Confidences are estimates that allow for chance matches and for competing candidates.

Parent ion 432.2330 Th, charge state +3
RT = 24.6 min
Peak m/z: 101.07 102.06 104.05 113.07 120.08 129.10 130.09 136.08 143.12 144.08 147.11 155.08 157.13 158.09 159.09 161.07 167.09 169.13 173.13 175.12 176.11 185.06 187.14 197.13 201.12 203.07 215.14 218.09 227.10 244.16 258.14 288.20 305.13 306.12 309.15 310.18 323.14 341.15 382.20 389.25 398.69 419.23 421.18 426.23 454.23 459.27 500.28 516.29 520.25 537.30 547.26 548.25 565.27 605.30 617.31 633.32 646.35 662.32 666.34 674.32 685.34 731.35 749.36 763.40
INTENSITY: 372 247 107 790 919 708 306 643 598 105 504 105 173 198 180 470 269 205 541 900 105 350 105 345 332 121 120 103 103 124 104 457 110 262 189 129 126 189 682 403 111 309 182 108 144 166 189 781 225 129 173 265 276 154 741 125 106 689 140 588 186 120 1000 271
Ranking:
#1 QH[Carbamidomethyl]LEITGGQVR (weak, 50%)
#2 [Carbamidomethyl]-QHLEITGGQVR (very weak, 20%)
The peaks do not settle the modification site.
Precursor neutral mass: 1293.677 Da
Peaks accounted for (top candidate):
175.12	y1
459.27	y4
516.29	y5
323.14	b2
565.27	b4
158.09	y1-NH3
305.13	b2-H2O
306.12	b2-NH3
547.26	b4-H2O
548.25	b4-NH3
101.07	a1
426.23	prec-H2O³⁺
102.06	E immonium

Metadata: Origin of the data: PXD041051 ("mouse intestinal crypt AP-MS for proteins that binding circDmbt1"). Species: Mus musculus. Sample details: material: intestinal crypt protein extract; treatment: circDmbt1 RNA probe pull-down; extract: biotin RNA probe pull-down eluate. The digestion used trypsin. Which instrument and fragmentation? Q Exactive and HCD.